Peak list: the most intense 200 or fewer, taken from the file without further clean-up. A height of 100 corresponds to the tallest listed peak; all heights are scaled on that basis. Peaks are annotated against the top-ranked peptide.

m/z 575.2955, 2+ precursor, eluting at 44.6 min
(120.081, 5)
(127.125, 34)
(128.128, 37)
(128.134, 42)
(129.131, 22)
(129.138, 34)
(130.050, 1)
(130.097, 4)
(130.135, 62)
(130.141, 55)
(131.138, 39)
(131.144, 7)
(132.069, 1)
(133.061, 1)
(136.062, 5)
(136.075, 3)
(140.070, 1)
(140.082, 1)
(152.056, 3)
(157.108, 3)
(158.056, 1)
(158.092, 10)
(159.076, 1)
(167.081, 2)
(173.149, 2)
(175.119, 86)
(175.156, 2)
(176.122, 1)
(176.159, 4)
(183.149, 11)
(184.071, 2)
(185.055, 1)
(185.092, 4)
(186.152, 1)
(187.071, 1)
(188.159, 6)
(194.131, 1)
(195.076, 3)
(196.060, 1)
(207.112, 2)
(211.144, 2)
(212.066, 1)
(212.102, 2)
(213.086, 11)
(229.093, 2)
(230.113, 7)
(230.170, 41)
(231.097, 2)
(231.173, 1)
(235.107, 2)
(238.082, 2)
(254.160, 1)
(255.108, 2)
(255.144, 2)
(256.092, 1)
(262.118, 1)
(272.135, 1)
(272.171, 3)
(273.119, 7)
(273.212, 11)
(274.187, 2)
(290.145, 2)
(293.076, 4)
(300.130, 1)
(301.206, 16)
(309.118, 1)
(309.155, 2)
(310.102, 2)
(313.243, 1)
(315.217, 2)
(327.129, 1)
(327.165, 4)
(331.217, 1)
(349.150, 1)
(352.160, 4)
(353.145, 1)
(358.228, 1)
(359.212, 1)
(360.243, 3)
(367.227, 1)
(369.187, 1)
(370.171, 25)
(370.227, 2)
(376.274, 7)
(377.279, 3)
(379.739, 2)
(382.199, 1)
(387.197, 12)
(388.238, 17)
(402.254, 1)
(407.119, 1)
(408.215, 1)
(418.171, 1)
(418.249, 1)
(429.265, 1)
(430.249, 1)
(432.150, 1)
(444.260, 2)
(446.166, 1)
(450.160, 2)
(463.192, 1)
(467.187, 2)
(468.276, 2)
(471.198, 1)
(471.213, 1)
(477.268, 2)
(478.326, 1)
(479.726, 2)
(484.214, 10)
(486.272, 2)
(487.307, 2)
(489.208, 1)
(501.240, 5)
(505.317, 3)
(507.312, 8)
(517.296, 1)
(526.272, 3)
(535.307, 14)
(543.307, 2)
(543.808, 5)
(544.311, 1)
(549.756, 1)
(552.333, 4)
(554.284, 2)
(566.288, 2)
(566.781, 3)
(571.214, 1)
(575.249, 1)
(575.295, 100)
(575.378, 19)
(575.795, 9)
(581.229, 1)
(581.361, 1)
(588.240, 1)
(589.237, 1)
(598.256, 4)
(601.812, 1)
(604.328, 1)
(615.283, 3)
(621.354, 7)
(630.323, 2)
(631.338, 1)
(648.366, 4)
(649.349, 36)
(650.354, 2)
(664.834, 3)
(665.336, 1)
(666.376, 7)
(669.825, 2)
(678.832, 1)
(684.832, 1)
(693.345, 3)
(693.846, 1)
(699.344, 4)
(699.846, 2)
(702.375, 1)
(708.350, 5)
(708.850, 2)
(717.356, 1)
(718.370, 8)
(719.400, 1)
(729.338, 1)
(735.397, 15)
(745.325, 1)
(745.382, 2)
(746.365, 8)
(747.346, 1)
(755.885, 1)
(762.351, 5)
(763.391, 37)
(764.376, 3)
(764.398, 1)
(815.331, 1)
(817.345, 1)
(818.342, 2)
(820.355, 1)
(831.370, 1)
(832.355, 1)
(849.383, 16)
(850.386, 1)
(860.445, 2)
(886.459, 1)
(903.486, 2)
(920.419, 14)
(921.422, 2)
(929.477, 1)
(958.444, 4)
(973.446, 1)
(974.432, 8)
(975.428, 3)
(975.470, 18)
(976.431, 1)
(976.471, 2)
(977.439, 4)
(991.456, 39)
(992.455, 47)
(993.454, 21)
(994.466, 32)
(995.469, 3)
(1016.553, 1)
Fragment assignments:
* 175.119 = y1 +R
* 290.145 = y2 +D
* 387.197 = y3 +P
* 501.240 = y4 +N
* 615.283 = y5 +N
* 762.351 = y6 +F
* 849.383 = y7 +S
* 301.206 = b1 +(+229.16)-A
* 388.238 = b2 +S
* 535.307 = b3 +F
* 649.349 = b4 +N
* 763.391 = b5 +N
* 860.445 = b6 +P
* 975.470 = b7 +D
* 157.108 = y1-H2O
* 158.092 = y1-NH3
* 272.135 = y2-H2O
* 273.119 = y2-NH3
* 369.187 = y3-H2O
* 370.171 = y3-NH3
* 484.214 = y4-NH3
* 598.256 = y5-NH3
* 745.325 = y6-NH3
* 831.370 = y7-H2O
* 832.355 = y7-NH3
* 370.227 = b2-H2O
* 517.296 = b3-H2O
* 631.338 = b4-H2O
* 745.382 = b5-H2O
* 746.365 = b5-NH3
* 958.444 = b7-NH3
* 273.212 = a1
* 360.243 = a2
* 507.312 = a3
* 621.354 = a4
* 735.397 = a5
* 566.288 = prec-H2O 2+
* 566.781 = prec-NH3 2+
* 575.295 = prec 2+
* 185.092 = int PD-CO
* 207.112 = int SF-CO
* 212.102 = int NP
* 213.086 = int PD
* 229.093 = int NN
* 235.107 = int SF
* 262.118 = int FN
* 327.129 = int NPD
* 349.150 = int SFN
* 463.192 = int SFNN
* 120.081 = imm(F)
* 230.170 = cleaved tag
* 127.125 = reporter
* 128.128 = reporter
* 128.134 = reporter
* 129.131 = reporter
* 129.138 = reporter
* 130.135 = reporter
* 130.141 = reporter
* 131.138 = reporter
* 131.144 = reporter
* 176.122 = y1 13C
* 231.173 = cleaved tag 13C
* 575.795 = prec 2+ 13C
* 650.354 = b4 13C
* 764.398 = b5 13C
* 850.386 = y7 13C
* 976.471 = b7 13C
Best hit: (+229.16)-ASFNNPDR (prob. 0.99)
Calculated monoisotopic mass: 1148.5777 Da
Error: -1.1 ppm
Intensity explained: 68%
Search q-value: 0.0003
Protein match: UV excision repair protein RAD23 homolog B (RAD23B, P54727)

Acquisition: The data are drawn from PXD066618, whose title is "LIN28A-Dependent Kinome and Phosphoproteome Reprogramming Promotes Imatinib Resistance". The sample analysed here came from Homo sapiens. The study compares the proteome and phosphoproteome of the K562 chronic myeloid leukemia cell line with an imatinib-resistant derivative (ImR), cultured with or without imatinib, to find mediators of tyrosine kinase inhibitor resistance. Further TMT plexes compare ImR cells with LIN28A shRNA knockdown against scrambled control, and K562 cells overexpressing LIN28A against empty vector. Each run is a high-pH fraction of one multiplexed TMT-11plex pool, so conditions are mixed within each run. Sample conditions: material: cells; medium: IMDM with GlutaMAX and 10% fetal bovine serum; extract: pSer/pThr phosphopeptides (Ti4+-IMAC). Peptides were generated by digestion with trypsin. Instrument and fragmentation method: Q Exactive Plus, HCD.